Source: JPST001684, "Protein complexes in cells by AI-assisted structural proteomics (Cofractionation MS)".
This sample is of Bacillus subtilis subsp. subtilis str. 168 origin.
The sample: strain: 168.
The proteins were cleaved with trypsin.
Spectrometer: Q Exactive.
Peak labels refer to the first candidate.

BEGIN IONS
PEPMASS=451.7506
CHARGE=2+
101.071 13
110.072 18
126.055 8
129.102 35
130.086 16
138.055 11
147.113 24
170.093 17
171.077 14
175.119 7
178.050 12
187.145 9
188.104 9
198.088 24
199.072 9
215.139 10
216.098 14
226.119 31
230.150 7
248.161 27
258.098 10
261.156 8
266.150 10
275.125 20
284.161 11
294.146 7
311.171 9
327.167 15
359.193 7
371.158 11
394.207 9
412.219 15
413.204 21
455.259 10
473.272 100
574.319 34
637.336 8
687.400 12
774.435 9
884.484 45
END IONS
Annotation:
* 147.113 = y(1)
* 248.161 = y(2)
* 473.272 = y(4)
* 574.319 = y(5)
* 687.400 = y(6)
* 774.435 = y(7)
* 216.098 = b(2)
* 129.102 = y(1)-H2O
* 130.086 = y(1)-NH3
* 230.150 = y(2)-H2O
* 359.193 = y(3)-NH3
* 455.259 = y(4)-H2O
* 198.088 = b(2)-H2O
* 199.072 = b(2)-NH3
* 311.171 = b(3)-H2O
* 412.219 = b(4)-H2O
* 413.204 = b(4)-NH3
* 637.336 = b(6)-H2O
* 101.071 = a(1)
* 188.104 = a(2)
* 187.145 = internal IT-CO
* 215.139 = internal IT
* 226.119 = internal PQ
* 327.167 = internal TPQ
Sequences that fit:
#1 QSITPQTK	0.99
Mods: none
Error: -0.3 ppm
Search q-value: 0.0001
Protein match: Putative aspartate aminotransferase YhdR (yhdR, O07587)
Location: 163-170
Residues the ladder does not order: P5-Q6